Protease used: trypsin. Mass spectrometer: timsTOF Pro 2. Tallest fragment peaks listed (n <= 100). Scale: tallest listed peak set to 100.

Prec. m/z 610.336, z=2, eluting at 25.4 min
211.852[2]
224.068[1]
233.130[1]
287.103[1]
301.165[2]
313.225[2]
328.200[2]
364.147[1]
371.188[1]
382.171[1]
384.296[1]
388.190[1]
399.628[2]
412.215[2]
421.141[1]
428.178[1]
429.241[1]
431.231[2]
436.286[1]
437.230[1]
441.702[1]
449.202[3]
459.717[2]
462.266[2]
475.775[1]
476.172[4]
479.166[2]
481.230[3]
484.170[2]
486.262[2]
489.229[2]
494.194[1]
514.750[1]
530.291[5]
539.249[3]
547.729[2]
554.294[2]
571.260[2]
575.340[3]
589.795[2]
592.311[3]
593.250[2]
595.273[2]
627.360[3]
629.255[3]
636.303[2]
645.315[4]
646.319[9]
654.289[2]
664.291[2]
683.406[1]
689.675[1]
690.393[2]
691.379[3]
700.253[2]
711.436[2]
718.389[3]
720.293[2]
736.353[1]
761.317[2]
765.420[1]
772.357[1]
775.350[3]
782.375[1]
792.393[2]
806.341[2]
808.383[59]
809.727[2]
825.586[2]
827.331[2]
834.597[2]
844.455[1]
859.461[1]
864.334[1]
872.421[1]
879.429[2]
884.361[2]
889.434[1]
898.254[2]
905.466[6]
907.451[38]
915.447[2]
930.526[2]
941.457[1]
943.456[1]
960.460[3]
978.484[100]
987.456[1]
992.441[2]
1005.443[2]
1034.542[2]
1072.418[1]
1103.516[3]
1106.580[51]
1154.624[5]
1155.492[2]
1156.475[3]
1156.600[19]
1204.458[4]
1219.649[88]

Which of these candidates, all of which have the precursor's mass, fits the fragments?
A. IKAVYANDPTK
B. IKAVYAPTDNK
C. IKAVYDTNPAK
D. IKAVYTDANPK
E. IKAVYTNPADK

Best fit: C
Matched fragment ions of the b and y series: 6 for A, 6 for B, 10 for C, 7 for D and 6 for E.

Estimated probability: 0.99
Ions assigned:
ion	m/z
y9	978.484
y7	808.383
y10	1106.580
y8	907.451
b8	905.466
y5	530.291
y6	645.315
AVYD internal	449.202
y9-NH3^2+	481.230
y9-H2O	960.460
y4-NH3	412.215
KAVY internal	462.266
b3	313.225
b6	690.393
DTNP internal	428.178
y8-H2O	889.434
y4	429.241